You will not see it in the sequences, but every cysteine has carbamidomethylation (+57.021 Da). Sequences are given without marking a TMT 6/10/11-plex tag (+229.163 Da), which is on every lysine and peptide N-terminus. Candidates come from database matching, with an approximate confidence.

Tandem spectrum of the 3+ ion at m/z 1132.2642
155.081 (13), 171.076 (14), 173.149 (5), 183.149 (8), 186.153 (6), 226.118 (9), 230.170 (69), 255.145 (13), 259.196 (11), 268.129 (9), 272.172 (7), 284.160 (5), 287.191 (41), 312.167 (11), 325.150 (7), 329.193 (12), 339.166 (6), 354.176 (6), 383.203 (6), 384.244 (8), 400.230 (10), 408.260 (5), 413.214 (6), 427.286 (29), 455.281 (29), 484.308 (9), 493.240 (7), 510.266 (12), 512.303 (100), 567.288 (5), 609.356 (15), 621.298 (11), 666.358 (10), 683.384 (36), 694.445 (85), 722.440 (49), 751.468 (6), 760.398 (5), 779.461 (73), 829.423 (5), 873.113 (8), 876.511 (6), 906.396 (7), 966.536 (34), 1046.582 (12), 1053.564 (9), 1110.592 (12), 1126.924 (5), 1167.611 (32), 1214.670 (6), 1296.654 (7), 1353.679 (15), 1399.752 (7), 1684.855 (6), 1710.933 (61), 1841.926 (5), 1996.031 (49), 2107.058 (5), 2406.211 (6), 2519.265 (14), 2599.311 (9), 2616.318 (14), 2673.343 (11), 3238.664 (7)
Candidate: GPAGPIGPP(+15.99)GPAGQP(+15.99)GDKGEGGSP(+15.99)GLP(+15.99)GIAGPR
Conf.: 75%
Fragment ions:
512.303 → b4
694.445 → a6
779.461 → b7
230.170 → tag ion
1710.933 → y16
1996.031 → y19
722.440 → b6
287.191 → b1
683.384 → y7
966.536 → y10
1167.611 → y13
427.286 → a3
455.281 → b3
609.356 → b5
1353.679 → y15
171.076 → internal P(+15.99)G
2519.265 → y25
2616.318 → y26
255.145 → y2-NH3
155.081 → internal GP
329.193 → y3
1046.582 → b10
1110.592 → y12
312.167 → y3-NH3
259.196 → a1
2673.343 → y27
400.230 → y4
666.358 → y7-NH3
268.129 → internal GPP(+15.99)
2599.311 → b25
226.118 → internal PAG
1053.564 → y11
484.308 → a4
384.244 → b2
1296.654 → y14
272.172 → y2
493.240 → internal PP(+15.99)GPAG
1399.752 → b14
325.150 → internal GPP(+15.99)G
1684.855 → b17
383.203 → y4-NH3
751.468 → a7
2406.211 → y24
876.511 → b8
1214.670 → b12
339.166 → internal P(+15.99)GPA
354.176 → internal PAGQ
829.423 → internal P(+15.99)GDKGE
284.160 → internal P(+15.99)GL
2107.058 → y20-NH3

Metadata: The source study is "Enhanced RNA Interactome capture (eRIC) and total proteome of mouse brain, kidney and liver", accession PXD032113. The biological source of the sample is Mus musculus. Recorded for this sample: strain: C57BL/6J; genotype: wild type. Proteins were subjected to digestion with trypsin. Instrument for these spectra: Orbitrap Fusion Lumos.